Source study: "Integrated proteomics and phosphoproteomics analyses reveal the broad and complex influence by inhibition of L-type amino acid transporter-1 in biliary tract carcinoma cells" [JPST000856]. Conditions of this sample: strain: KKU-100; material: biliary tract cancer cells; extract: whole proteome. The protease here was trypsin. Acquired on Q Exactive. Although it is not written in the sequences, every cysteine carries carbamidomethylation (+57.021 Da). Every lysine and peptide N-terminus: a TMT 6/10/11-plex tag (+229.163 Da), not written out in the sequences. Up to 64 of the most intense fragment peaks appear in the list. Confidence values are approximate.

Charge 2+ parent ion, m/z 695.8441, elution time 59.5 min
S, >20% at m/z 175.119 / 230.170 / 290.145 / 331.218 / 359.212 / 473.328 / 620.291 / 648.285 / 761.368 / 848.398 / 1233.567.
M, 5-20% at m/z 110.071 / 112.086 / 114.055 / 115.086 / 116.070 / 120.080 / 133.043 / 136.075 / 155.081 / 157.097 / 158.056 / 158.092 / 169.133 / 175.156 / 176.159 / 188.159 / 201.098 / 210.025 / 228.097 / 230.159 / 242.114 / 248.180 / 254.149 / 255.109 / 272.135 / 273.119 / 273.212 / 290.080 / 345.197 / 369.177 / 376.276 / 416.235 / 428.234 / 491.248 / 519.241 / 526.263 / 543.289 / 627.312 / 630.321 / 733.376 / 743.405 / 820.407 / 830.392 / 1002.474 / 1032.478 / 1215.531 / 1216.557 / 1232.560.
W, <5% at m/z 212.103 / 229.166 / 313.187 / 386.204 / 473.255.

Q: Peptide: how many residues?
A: A total of 10 residues.

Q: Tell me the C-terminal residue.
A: R, arginine.

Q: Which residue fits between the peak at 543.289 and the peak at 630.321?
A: The match is serine (S): gap 87.032, residue mass 87.032.

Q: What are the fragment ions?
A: imm R-NH3 (112.086); imm C(cam) (133.043); internal PG (155.081); internal GV (157.097); y1-NH3+ (158.092); y1+ (175.119); cleaved tag (230.170); internal SPG (242.114); internal PGV (254.149); y2-H2O+ (272.135); y2-NH3+ (273.119); internal CE (290.080); y2+ (290.145); a1+ (331.218); b1+ (359.212); internal PGVN[+0.9840] (369.177); a2+ (491.248); b2+ (519.241); y5-NH3+ (526.263); y5+ (543.289); a3+ (620.291); y6+ (630.321); b3+ (648.285); a4+ (733.376); y7+ (743.405); b4+ (761.368); a5+ (820.407); b5-H2O+ (830.392); b5+ (848.398); b7+ (1002.474); y9+ (1032.478); b9+ (1216.557)

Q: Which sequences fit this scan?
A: ECELSPGVN[+0.9840]R, probability 0.99

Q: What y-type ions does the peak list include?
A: y1, y2, y5, y6, y7 and y9.

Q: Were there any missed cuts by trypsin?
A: No, none.

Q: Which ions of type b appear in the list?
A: b1, b2, b3, b4, b5, b7 and b9.

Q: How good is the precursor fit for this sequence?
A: theoretical_mz=695.8453; error=-1.8 ppm.